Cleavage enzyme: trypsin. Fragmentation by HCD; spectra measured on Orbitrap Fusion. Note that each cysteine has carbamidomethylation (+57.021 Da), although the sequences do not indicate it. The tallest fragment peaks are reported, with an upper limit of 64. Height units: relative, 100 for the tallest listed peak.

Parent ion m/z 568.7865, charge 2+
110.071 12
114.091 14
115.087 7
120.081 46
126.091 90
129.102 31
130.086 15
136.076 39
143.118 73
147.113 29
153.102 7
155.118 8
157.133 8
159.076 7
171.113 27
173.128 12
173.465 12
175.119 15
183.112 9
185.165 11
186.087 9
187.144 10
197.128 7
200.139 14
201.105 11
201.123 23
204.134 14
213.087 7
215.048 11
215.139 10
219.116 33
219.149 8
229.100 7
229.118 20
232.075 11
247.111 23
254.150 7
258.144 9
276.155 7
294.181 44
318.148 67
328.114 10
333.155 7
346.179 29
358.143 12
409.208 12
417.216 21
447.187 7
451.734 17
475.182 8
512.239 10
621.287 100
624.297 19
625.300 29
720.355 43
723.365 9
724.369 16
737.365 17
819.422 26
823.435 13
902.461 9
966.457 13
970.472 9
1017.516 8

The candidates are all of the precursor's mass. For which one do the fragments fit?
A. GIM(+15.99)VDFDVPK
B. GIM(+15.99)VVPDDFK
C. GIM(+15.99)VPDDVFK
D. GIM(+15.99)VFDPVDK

Final answer: B, GIM(+15.99)VVPDDFK.

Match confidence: 0.99
Matched peaks:
  120.081 F immonium
  129.102 y1-H2O
  130.086 y1-NH3
  143.118 a2
  147.113 y1
  153.102 b2-H2O
  171.113 b2
  197.128 int(VP)
  213.087 int(PD)
  219.116 int(M(+15.99)V-CO)
  247.111 int(M(+15.99)V)
  254.150 b3-CH4SO
  294.181 y2
  318.148 b3
  328.114 int(PDD)
  346.179 int(M(+15.99)VV)
  409.208 y3
  417.216 b4
  475.182 int(PDDF)
  621.287 y5
  720.355 y6
  819.422 y7
  902.461 y8-CH4SO
  966.457 y8